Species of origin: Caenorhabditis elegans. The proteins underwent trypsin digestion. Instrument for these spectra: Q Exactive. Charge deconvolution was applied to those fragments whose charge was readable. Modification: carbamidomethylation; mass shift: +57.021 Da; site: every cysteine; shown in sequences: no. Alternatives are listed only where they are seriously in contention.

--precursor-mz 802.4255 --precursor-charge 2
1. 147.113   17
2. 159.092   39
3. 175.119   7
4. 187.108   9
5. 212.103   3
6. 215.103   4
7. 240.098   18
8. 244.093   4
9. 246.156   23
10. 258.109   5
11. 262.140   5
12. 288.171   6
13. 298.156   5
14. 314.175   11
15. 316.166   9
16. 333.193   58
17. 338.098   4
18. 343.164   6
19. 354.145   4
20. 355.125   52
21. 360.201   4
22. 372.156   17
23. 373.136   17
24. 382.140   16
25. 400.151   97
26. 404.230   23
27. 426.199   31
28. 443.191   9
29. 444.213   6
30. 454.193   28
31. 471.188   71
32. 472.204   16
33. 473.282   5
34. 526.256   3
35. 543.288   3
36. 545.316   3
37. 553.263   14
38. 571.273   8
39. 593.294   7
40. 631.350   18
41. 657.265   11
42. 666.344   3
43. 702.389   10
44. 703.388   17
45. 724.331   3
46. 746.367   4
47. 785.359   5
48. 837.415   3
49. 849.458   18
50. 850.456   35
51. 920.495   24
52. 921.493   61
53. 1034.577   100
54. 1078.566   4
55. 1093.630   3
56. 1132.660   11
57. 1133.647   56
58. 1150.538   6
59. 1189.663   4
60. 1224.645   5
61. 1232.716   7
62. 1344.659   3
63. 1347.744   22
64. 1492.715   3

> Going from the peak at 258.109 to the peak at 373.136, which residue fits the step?
Between the peaks lies a gap of 115.027, matching aspartate (D), for which the residue mass is 115.027.

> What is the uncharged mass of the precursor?
1602.836 Da. Working: subtract the proton mass 1.00728 from the m/z, then multiply by 2.

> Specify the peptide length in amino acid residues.
15 residues.

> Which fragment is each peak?
175.12 y1
246.16 y2
360.20 y3
473.28 y4
631.35 y6
702.39 y7
849.46 y8
920.50 y9
258.11 b2
373.14 b3
472.20 b4
571.27 b5
240.10 b2-H2O
355.13 b3-H2O
454.19 b4-H2O
553.26 b5-H2O
666.34 b6-H2O
444.21 a4
343.16 internal QDV

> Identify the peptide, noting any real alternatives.
1. EQDVVIAFASALNAR	99%

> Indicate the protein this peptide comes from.
Propionyl-CoA carboxylase alpha chain, mitochondrial (pcca-1, Q19842), residues 507 to 521.